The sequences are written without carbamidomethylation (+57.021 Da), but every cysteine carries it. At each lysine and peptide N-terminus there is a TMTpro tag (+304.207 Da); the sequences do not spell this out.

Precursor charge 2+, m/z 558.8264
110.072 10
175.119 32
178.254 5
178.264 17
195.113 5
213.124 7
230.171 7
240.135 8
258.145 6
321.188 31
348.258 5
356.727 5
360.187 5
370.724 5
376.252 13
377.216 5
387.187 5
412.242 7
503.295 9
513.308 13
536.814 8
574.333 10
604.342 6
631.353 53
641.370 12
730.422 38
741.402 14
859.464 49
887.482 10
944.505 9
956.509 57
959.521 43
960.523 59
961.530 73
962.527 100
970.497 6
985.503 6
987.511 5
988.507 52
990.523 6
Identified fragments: 110.07 [imm. H] | 175.12 [y1] | 348.26 [a1] | 360.19 [y3-NH3] | 370.72 [b4²⁺] | 376.25 [b1] | 377.22 [y3] | 412.24 [b5-H2O²⁺] | 513.31 [b2] | 604.34 [y5] | 641.37 [b3] | 741.40 [y6]
Candidate peptides:
  AHQVTTR (confidence 0.95)
Chemical formula: C41[13C]7H82N14[15N]2O14; Theoretical neutral mass: 1115.6372 Da; Bonds covered: 5 of 6; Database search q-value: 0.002; From protein: Dynamin-like GTPase OPA1, mitochondrial (Opa1, P58281); Position in protein: 536-542; Order not shown by the fragments: none

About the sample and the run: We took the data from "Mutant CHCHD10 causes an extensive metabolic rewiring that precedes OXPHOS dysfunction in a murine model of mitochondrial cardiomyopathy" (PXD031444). Biological source: Mus musculus. The study asks how mutant CHCHD10 drives metabolic rewiring and the mitochondrial integrated stress response in the heart before bioenergetic failure. Heart tissue from CHCHD10 knock-in mutant mice and wild-type controls was profiled by proteomics. The sample was digested using trypsin. Acquired on Orbitrap Fusion Lumos with HCD.